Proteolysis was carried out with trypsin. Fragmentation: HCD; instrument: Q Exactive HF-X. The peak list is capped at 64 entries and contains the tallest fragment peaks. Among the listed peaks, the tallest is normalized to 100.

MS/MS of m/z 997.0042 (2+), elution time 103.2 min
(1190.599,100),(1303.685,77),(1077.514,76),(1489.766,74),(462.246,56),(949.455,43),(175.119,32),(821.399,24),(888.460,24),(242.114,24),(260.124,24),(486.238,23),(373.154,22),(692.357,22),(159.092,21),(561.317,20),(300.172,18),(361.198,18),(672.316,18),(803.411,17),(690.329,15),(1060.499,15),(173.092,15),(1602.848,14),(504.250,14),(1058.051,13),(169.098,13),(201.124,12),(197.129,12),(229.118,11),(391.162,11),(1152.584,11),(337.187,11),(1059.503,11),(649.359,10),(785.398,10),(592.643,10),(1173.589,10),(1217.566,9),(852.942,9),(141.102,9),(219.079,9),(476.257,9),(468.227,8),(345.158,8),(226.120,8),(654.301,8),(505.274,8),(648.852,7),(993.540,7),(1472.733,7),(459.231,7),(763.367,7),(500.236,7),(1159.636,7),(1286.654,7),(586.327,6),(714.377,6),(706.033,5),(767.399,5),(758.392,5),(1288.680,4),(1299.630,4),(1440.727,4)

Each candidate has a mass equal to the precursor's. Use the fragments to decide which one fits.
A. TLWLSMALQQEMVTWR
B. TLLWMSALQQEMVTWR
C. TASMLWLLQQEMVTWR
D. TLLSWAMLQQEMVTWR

C.

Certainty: 99%
Marked peaks: 175.12 -> y1, 361.20 -> y2, 462.25 -> y3, 561.32 -> y4, 692.36 -> y5, 821.40 -> y6, 949.46 -> y7, 1077.51 -> y8, 1190.60 -> y9, 1303.69 -> y10, 1489.77 -> y11, 1602.85 -> y12, 173.09 -> b2, 260.12 -> b3, 391.16 -> b4, 504.25 -> b5, 690.33 -> b6, 803.41 -> b7, 1059.50 -> y8-H2O, 1060.50 -> y8-NH3, 1286.65 -> y10-NH3, 1472.73 -> y11-NH3, 242.11 -> b3-H2O, 373.15 -> b4-H2O, 486.24 -> b5-H2O, 672.32 -> b6-H2O, 785.40 -> b7-H2O, 476.26 -> a5, 201.12 -> int(VT), 219.08 -> int(SM), 300.17 -> int(LW), 159.09 -> W immonium